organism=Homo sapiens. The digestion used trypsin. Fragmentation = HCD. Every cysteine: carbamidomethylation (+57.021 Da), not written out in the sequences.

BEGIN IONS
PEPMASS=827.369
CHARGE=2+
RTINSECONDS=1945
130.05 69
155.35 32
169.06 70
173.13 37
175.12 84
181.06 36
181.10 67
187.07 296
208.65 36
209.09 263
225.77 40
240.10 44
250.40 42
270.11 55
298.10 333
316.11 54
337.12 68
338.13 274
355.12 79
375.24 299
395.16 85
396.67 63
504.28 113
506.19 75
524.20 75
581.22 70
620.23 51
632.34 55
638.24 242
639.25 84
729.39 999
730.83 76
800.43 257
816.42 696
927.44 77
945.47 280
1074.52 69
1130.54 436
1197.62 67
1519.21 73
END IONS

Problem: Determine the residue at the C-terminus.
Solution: Arginine, R.

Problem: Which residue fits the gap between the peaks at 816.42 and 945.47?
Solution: The gap equals 129.05 and corresponds to glutamate (E), which has a residue mass of 129.04.

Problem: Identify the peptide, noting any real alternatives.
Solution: [-17.0265]-QPEGEGGAESPGAESLR
Confidence in the match: confident, 99%

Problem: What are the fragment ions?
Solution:
EG-H2O internal	169.06
y1	175.12
a2	181.10
EG internal	187.07
b2	209.09
EGE-H2O internal	298.10
EGE internal	316.11
b3	338.13
y3	375.24
b4	395.16
y4	504.28
b5-H2O	506.19
b5	524.20
b6	581.22
b7-H2O	620.23
y6	632.34
b7	638.24
y7	729.39
y8	816.42
y9-H2O	927.44
y9	945.47
y12	1130.54

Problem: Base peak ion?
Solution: The signal at m/z 729.39 corresponds to y7, namely the last 7 residues (PGAESLR), charge 1+.

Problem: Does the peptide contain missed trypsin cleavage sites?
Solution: No missed sites.

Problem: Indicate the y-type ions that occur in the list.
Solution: y1, y3, y4, y6, y7, y8, y9 and y12.

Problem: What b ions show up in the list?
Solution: b2, b3, b4, b5, b6 and b7.